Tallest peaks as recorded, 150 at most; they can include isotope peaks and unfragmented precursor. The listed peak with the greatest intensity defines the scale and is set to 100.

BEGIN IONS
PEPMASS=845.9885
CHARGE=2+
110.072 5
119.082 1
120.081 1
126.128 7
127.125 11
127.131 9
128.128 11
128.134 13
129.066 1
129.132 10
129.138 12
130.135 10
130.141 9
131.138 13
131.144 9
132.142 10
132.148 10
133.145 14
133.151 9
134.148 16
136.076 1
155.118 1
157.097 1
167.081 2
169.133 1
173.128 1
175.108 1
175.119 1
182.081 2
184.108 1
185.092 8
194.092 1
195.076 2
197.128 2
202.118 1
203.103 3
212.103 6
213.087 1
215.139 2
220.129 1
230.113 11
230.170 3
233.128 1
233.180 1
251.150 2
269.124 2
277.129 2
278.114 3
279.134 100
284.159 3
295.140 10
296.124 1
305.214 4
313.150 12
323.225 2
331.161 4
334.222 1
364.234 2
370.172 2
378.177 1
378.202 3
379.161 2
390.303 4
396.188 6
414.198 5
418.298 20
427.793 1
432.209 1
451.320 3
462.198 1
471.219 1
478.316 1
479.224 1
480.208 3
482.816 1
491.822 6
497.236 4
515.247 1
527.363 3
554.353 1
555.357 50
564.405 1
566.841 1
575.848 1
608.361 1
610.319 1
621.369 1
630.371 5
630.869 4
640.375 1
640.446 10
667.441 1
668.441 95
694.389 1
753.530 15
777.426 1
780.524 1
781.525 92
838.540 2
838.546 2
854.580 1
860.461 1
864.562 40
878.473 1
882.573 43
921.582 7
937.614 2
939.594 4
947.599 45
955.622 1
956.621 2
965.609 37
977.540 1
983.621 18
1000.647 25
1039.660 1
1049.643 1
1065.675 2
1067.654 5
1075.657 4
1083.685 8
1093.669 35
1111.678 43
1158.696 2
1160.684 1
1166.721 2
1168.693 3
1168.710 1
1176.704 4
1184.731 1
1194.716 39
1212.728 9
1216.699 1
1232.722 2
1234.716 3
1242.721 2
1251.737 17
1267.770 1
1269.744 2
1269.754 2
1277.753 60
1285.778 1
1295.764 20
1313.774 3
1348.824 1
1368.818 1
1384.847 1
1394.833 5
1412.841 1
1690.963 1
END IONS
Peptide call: (tmtpro)-IHLITTQTTVPY
Confidence in the match: 99%
Modified residues: a TMTpro tag on the N-terminus
Monoisotopic mass: 1689.9626 Da
Error: -0.1 ppm
Share of listed intensity explained: 75%
Backbone bonds with an ion: 11 of 11
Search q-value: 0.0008
Protein match: Fibrinogen gamma chain (FGG, A0A9F3QUW8)
Protein's organism: Python bivittatus
Observed mass: 1689.962 Da
Peptide ends: one end was not made by the enzyme
Residues whose order the peaks leave open: none
Peak labels:
mz,ion
110.072,Imm-H
126.128,tag reporter
127.125,tag reporter
127.131,tag reporter
128.128,tag reporter
128.134,tag reporter
129.132,tag reporter
129.138,tag reporter
130.135,tag reporter
130.141,tag reporter
131.138,tag reporter
131.144,tag reporter
132.142,tag reporter
132.148,tag reporter
133.145,tag reporter
133.151,tag reporter
134.148,tag reporter
136.076,Imm-Y
169.133,internal VP-CO
175.108,internal TT-CO
182.081,y1
185.092,internal TT-H2O
197.128,internal VP
202.118,internal TQ-CO
203.103,internal TT
212.103,internal TQ-H2O
215.139,internal IT
230.113,internal TQ
251.150,internal HL
279.134,y2
305.214,whole tag
313.150,internal TTQ-H2O
331.161,internal TTQ
364.234,internal HLI
378.202,y3
390.303,a1
418.298,b1
432.209,internal TTQT
527.363,a2
555.357,b2
640.446,a3
668.441,b3
753.530,a4
781.525,b4
854.580,a5
864.562,b5-H2O
882.573,b5
955.622,a6
965.609,b6-H2O
983.621,b6
1083.685,a7
1093.669,b7-H2O
1111.678,b7
1184.731,a8
1194.716,b8-H2O
1212.728,b8
1285.778,a9
1295.764,b9-H2O
1313.774,b9
1384.847,a10
1394.833,b10-H2O
1412.841,b10
1690.963,precursor

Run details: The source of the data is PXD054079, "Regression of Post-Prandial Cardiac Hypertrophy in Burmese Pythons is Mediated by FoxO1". The sample is from Python bivittatus. Sample details: material: heart ventricle tissue; mixed: pooled feeding timepoints (TMT multiplex). enzyme=trypsin. Acquisition instrument: Q Exactive HF-X. The software merged each recognised isotope cluster into one peak at charge 1.